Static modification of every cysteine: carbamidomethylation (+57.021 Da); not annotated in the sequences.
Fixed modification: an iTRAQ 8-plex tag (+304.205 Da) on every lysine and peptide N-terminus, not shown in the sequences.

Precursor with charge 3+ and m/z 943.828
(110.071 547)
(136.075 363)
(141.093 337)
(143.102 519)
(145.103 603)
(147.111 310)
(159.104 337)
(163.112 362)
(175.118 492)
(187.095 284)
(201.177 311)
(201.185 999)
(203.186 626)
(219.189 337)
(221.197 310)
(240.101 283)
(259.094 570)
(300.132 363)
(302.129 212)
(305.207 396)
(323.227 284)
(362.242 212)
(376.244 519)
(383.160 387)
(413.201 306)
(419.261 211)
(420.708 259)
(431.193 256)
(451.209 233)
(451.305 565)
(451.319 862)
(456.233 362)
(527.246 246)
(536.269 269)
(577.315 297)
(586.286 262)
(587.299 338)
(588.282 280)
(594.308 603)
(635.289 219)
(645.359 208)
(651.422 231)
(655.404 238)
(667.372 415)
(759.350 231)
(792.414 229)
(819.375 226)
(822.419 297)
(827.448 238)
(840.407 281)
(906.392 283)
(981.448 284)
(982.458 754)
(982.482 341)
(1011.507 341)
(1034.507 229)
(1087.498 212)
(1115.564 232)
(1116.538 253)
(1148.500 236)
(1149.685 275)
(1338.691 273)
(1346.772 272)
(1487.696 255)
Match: SSN(deam)SWDPSYTHIGIDVNSIK
Confidence: about even, 45%
Precursor neutral mass: 2828.462 Da
Ions assigned: 451.319 y1, 1149.685 y8, 594.308 b3, 982.458 b6, 1148.500 b8-H2O, 110.071 immonium H, 136.075 immonium Y

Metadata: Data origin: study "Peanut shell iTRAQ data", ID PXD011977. Derived from Arachis hypogaea. Recorded for this sample: run type: fraction series; material: shell; extract: high-pH reversed-phase peptide fraction; itraq channels: mixed treatment conditions. The digestion used trypsin. Instrument = TripleTOF 5600.